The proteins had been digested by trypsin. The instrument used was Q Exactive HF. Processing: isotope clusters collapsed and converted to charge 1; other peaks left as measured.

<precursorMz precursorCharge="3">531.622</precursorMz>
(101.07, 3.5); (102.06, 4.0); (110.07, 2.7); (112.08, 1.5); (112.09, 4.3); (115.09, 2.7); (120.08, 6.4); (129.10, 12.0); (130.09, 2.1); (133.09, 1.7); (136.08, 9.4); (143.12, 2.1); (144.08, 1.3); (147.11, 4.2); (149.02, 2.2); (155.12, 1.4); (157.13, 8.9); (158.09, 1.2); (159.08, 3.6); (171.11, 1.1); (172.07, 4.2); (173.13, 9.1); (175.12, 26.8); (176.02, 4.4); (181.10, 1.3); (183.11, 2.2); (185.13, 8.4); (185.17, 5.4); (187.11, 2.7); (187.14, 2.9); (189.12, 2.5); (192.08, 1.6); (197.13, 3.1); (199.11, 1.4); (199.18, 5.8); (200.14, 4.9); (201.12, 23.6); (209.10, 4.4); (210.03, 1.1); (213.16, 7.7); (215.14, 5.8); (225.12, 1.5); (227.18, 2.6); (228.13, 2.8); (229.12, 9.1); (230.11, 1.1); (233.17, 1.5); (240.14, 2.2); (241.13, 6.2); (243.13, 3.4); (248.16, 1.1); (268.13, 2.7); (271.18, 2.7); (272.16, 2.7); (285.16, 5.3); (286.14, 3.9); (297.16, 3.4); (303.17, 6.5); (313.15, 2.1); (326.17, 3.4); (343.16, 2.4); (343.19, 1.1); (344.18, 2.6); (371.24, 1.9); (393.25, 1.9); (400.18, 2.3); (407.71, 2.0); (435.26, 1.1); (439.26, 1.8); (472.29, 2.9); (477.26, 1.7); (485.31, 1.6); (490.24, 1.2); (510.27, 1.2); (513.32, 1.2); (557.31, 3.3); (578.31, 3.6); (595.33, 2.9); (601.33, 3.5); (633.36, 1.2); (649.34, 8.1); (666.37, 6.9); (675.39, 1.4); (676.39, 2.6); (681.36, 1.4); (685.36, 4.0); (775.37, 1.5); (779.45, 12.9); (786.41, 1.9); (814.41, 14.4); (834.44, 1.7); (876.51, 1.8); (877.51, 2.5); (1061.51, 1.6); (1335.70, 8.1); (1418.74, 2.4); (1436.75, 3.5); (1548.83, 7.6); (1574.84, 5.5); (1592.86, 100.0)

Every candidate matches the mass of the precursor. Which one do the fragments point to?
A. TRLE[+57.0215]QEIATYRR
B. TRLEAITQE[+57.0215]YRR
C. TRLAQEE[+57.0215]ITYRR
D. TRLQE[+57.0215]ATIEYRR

A, which is TRLE[+57.0215]QEIATYRR. The b and y ion matches total 12 for A, 4 for B, 5 for C and 6 for D.

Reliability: fairly high, 90%
Peak identities: 101.07: Imm-Q, 102.06: Imm-E, 112.09: Imm-R-NH3, 136.08: Imm-Y, 158.09: y1-NH3, 175.12: y1, 241.13: b2-NH3, 343.19: b5++, 371.24: b3, 407.71: b6++, 477.26: y3-NH3, 510.27: y8-NH3++, 557.31: b4, 578.31: y4-NH3, 595.33: y4, 649.34: y5-NH3, 666.37: y5, 685.36: b5, 779.45: y6, 786.41: a6, 814.41: b6, 1335.70: y10, 1418.74: b11, 1592.86: parent